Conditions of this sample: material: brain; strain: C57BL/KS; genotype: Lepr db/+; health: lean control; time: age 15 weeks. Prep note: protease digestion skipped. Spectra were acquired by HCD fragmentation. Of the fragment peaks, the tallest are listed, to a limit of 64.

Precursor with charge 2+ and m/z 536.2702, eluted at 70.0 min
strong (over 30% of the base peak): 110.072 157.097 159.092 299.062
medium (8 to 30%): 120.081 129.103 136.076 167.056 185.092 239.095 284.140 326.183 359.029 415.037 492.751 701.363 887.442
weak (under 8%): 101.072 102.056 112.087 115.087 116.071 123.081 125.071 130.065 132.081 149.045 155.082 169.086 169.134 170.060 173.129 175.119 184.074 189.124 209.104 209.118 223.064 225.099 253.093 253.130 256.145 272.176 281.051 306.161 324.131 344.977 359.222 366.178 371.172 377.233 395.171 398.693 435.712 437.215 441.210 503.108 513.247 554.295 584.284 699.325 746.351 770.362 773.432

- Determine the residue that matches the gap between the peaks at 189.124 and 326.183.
  The interval measures 137.059 and matches histidine (H), residue mass 137.059.

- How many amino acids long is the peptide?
  9 residues in total.

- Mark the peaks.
  y2 +AV = 189.12; y3 +H = 326.18; y4 +D = 441.21; y5 +I = 554.30; y6 +F = 701.36; y7 +W = 887.44; y8++ +P = 492.75; b2 +SP = 185.09; b3 +W = 371.17; b6 +FID = 746.35; a2 = 157.10; internal DHA = 324.13; internal IDH = 366.18; internal IDHA = 437.22; internal FIDH = 513.25; imm(H) = 110.07; imm(F) = 120.08; imm(W) = 159.09

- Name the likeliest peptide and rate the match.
  SPWFIDHAV (confident)

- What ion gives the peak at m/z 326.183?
  You are looking at y3 at m/z 326.183, which corresponds to the last 3 residues (HAV), charge 1+.

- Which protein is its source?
  Cathepsin F (Ctsf, Q9R013), residues 403 to 411.